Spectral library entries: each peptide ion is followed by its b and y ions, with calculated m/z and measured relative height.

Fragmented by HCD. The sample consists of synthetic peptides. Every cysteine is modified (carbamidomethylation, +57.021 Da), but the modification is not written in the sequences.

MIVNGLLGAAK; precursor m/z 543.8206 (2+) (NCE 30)
147.113;0.277 y1
245.132;1.000 b2
289.187;0.026 y3
344.200;0.068 b3
346.208;0.207 y4
458.243;0.018 b4
459.293;0.181 y5
572.377;0.032 y6
629.398;0.373 y7
743.441;0.444 y8
842.509;0.907 y9
940.528;0.203 b10
955.594;0.078 y10

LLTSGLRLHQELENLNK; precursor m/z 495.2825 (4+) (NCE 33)
147.113;0.788 y1
227.175;0.309 b2
261.156;0.466 y2
488.283;0.331 y4
550.969;0.087 y14^3+
584.651;0.625 y15^3+
617.325;0.277 y5
622.346;0.302 y16^3+
697.381;0.092 y11^2+
730.409;0.392 y6
782.434;0.398 y13^2+
825.950;1.000 y14^2+
859.452;0.342 y7
876.474;0.478 y15^2+

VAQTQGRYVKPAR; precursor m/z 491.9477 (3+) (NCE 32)
171.113;0.156 b2
175.119;0.049 y1
299.171;0.039 b3
343.209;0.072 y3
452.735;0.021 b8^2+
471.304;0.042 y4
473.783;0.058 y8^2+
537.812;0.101 y9^2+
588.336;0.491 y10^2+
652.365;1.000 y11^2+
687.884;0.962 y12^2+

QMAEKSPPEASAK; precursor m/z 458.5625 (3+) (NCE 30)
147.113;0.167 y1
218.150;0.045 y2
260.106;0.033 b2
301.661;0.093 y6^2+
305.182;0.101 y3
350.187;0.739 y7^2+
376.219;0.243 y4
393.703;0.020 y8^2+
457.751;0.110 y9^2+
505.262;0.224 y5
522.272;0.030 y10^2+
557.791;0.161 y11^2+
588.281;0.029 b5
602.314;1.000 y6
614.287;0.023 b12^2+
623.311;0.074 y12^2+
699.367;0.565 y7
786.399;0.246 y8
914.494;0.038 y9

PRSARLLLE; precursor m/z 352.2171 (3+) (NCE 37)
148.060;0.258 y1
171.100;0.004 b3^2+
254.161;0.044 b2
261.145;0.015 y2
284.669;1.000 b5^2+
341.211;0.238 b6^2+
397.753;0.178 b7^2+
412.230;0.032 b4
454.295;0.013 b8^2+
568.331;0.016 b5
681.415;0.028 b6
794.500;0.035 b7

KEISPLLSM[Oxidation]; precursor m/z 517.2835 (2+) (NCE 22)
166.053;0.404 y1
253.085;1.000 y2
258.145;0.013 b2
278.160;0.001 b5^2+
334.703;0.003 b6^2+
366.169;0.185 y3
371.229;0.166 b3
391.245;0.023 b7^2+
434.761;0.032 b8^2+
458.261;0.200 b4
479.253;0.016 y4
555.314;0.015 b5
576.306;0.238 y5
663.338;0.137 y6
668.398;0.203 b6
776.422;0.014 y7
781.482;0.702 b7
868.514;0.257 b8
905.465;0.004 y8

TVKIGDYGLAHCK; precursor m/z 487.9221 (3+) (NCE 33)
147.113;0.469 y1
201.123;1.000 b2
222.605;0.077 y3^2+
258.123;0.125 y4^2+
307.143;0.640 y2
314.665;0.178 y5^2+
329.218;0.060 b3
343.176;0.125 y6^2+
424.708;0.197 y7^2+
442.302;0.110 b4
444.202;0.387 y3
510.732;0.177 y9^2+
515.240;0.652 y4
567.274;0.287 y10^2+
578.311;0.066 b11^2+
614.351;0.210 b6
628.324;0.226 y5
631.322;0.671 y11^2+
685.345;0.482 y6
834.436;0.264 b8
848.408;0.115 y7
1020.457;0.232 y9
1133.541;0.076 y10

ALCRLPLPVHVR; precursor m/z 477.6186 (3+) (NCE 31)
175.119;0.125 y1
185.128;0.072 b2
206.127;0.050 y3^2+
251.134;0.015 b4^2+
255.661;0.010 y4^2+
274.187;0.058 y2
304.187;0.229 y5^2+
307.676;0.142 b5^2+
345.159;0.011 b3
356.202;0.270 b6^2+
411.246;0.273 y3
412.744;0.043 b7^2+
461.271;0.011 b8^2+
501.260;0.116 b4
510.315;0.188 y4
543.848;0.026 y9^2+
607.367;1.000 y5
614.344;0.339 b5
623.864;0.258 y10^2+
680.406;0.043 y11^2+
711.397;0.061 b6
720.452;0.045 y6
817.504;0.046 y7
824.481;0.304 b7

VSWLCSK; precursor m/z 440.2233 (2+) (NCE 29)
147.113;0.387 y1
187.108;0.409 b2
234.145;0.093 y2
347.173;0.150 y5^2+
373.187;0.038 b3
390.689;0.076 y6^2+
394.175;0.417 y3
486.271;0.038 b4
507.260;0.543 y4
693.339;0.894 y5
780.371;1.000 y6

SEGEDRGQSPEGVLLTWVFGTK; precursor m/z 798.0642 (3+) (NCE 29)
147.113;0.291 y1
217.082;0.268 b2
248.160;0.038 y2
274.103;0.031 b3
276.163;0.056 y5^2+
305.182;0.205 y3
452.250;0.312 y4
522.223;0.055 b10^2+
551.319;0.301 y5
586.744;0.081 b11^2+
615.255;0.583 b12^2+
664.789;0.569 b13^2+
721.331;0.266 b14^2+
723.903;0.192 y13^2+
737.398;0.457 y6
777.873;0.106 b15^2+
828.397;0.099 b16^2+
838.446;1.000 y7
859.354;0.205 b8
946.386;0.416 b9
951.530;0.725 y8
1064.614;0.485 y9
1088.555;0.174 y20^2+
1220.704;0.127 y11
1229.503;0.183 b12
1328.571;0.202 b13
1441.655;0.077 b14

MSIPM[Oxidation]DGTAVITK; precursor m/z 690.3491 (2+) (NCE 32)
147.113;0.057 y1
219.080;0.125 b2
248.160;0.106 y2
332.164;0.011 b3
361.245;0.049 y3
460.313;0.022 y4
476.244;0.015 y9^2+
524.771;1.000 y10^2+
531.350;0.019 y5
581.313;0.042 y11^2+
632.398;0.007 y6
689.419;0.056 y7
748.300;0.003 b7
804.446;0.113 y8
951.482;0.070 y9
1048.534;0.324 y10
1161.618;0.006 y11
1248.650;0.008 y12

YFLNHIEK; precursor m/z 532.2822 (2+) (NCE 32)
147.113;0.204 y1
276.155;0.103 y2
311.139;0.381 b2
320.674;0.013 y5^2+
377.216;0.072 y6^2+
389.239;0.107 y3
424.223;0.029 b3
450.751;0.261 y7^2+
526.298;0.174 y4
538.266;0.007 b4
640.341;0.381 y5
675.325;0.069 b5
753.425;1.000 y6
788.409;0.059 b6
900.494;0.395 y7
917.452;0.061 b7